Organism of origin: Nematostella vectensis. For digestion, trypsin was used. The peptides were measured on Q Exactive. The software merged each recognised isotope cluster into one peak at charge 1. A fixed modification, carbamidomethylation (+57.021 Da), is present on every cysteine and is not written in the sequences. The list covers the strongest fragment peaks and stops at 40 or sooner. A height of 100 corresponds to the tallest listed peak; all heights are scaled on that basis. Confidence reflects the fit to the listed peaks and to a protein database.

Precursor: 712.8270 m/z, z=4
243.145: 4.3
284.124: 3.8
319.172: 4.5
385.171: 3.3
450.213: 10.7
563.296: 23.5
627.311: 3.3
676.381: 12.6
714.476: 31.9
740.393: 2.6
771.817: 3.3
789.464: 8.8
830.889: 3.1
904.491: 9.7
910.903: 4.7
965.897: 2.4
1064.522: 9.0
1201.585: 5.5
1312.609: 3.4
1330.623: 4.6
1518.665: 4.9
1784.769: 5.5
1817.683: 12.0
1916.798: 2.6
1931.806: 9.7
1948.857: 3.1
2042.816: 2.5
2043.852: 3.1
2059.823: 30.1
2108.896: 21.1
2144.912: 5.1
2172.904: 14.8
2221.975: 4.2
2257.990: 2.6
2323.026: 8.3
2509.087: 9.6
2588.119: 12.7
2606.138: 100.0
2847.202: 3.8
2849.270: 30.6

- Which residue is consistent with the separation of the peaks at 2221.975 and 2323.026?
  Spacing 101.051 -> threonine (T), residue mass 101.048.

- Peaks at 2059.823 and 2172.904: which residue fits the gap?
  Here the gap is 113.081, a match for leucine or isoleucine (L/I) with its residue mass of 113.084.

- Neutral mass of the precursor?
  2847.279 Da, the result of (m/z minus 1.00728) times 4.

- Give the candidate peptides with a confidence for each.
  GGKPGETICQCSKDEHCDLILMGSR
Est. probability: 0.99

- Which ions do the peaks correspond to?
  319.17 = y3 | 450.21 = y4 | 563.30 = y5 | 676.38 = y6 | 789.46 = y7 | 904.49 = y8 | 1064.52 = y9 | 1201.59 = y10 | 1330.62 = y11 | 830.89 = y14(2+) | 910.90 = y15(2+) | 1948.86 = y16 | 2108.90 = y17 | 2221.98 = y18 | 2323.03 = y19 | 2509.09 = y21 | 2606.14 = y22 | 243.15 = b3 | 627.31 = b7 | 740.39 = b8 | 1518.67 = b14 | 1784.77 = b16 | 2059.82 = b18 | 2172.90 = b19 | 1312.61 = y11-H2O | 2588.12 = y22-H2O | 2144.91 = a19 | 284.12 = internal PGE | 385.17 = internal PGET